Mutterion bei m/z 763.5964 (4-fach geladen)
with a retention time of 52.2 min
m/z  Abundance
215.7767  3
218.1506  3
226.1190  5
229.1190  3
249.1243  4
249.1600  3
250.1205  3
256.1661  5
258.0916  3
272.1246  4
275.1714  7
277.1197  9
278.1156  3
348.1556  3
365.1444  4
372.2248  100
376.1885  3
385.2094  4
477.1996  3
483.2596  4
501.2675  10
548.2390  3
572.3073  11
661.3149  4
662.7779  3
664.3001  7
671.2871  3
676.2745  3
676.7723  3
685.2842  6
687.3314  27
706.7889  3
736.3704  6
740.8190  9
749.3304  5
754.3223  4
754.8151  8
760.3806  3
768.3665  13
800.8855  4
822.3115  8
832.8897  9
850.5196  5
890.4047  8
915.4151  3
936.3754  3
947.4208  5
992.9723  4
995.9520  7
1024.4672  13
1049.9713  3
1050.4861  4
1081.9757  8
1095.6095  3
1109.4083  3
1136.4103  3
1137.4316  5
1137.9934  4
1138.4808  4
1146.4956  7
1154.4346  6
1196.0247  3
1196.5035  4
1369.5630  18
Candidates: {"IAAEFEVEDGPNDEGEM[Oxidation]FERPAKPSDR": "90%"}
Mods: oxidation on M17; Molecular formula: C129H195N35O49S; Intensity explained: 28%; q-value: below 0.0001; Protein: Ubiquinol cytochrome c reductase cytochrome c1 prec (ISS) (QCR, D7FVX8); Location: 105-131; Neutral mass: 3050.356 Da; Stretches of unproven order: I1-A3, F5-E6, G15-R27
Assignments: b3 at 256.1661, AAE internal at 272.1246, AEF internal at 348.1556, FEV internal at 376.1885, b4 at 385.2094, AEFE internal at 477.1996, b6 at 661.3149, y17³⁺ at 664.3001, y13-CH4SO²⁺ at 736.3704, b7 at 760.3806, y13²⁺ at 768.3665, y14-CH4SO²⁺ at 800.8855, y14²⁺ at 832.8897, y15²⁺ at 890.4047, y16²⁺ at 947.4208, y17²⁺ at 995.9520, y18²⁺ at 1024.4672, y19-CH4SO²⁺ at 1049.9713, y19²⁺ at 1081.9757, y20-NH3²⁺ at 1137.9934, y20²⁺ at 1146.4956, y21²⁺ at 1196.0247

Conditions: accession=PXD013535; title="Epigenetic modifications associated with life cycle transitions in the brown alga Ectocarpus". organism=Ectocarpus siliculosus. Sample details: strain: Ec32; material: histones from isolated nuclei; extract: acid-extracted histones, SDS-PAGE gel band, protease digest. Enzymatic digestion was performed using trypsin. Acquisition details: instrument Q Exactive HF-X, fragmentation HCD.